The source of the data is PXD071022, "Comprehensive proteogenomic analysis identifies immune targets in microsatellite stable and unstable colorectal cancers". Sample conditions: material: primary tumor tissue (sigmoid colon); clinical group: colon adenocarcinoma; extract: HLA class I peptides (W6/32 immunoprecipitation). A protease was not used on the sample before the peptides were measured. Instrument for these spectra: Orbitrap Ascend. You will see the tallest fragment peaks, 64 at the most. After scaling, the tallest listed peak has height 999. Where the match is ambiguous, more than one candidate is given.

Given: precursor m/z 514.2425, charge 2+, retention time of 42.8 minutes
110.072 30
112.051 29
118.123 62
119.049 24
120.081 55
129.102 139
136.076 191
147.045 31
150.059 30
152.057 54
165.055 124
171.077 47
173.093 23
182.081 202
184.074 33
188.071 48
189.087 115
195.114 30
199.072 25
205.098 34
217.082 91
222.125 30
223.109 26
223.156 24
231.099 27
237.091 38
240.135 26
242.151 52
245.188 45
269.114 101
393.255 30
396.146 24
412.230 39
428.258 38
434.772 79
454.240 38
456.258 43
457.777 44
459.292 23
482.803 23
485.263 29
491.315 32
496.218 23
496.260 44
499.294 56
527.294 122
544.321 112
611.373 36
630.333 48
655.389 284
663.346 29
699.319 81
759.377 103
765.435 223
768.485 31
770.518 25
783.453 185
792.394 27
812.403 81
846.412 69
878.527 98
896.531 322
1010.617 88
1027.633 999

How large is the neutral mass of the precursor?
A neutral mass of 1026.470 Da follows from (m/z − 1.00728) × 2.

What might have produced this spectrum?
KEAVAMESY [confident, 99%]

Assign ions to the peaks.
136.08 = imm Y, 182.08 = y1, 240.14 = b2-H2O, 269.11 = y2, 428.26 = b4, 499.29 = b5, 630.33 = b6, 699.32 = y6, 759.38 = b7, 846.41 = b8

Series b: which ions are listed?
b4, b5, b6, b7 and b8.

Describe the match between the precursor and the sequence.
A theoretical m/z of 514.2419 puts the error at +1.2 ppm.

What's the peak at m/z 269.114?
At m/z 269.114: y2, corresponding to the last 2 residues (SY), charge 1+.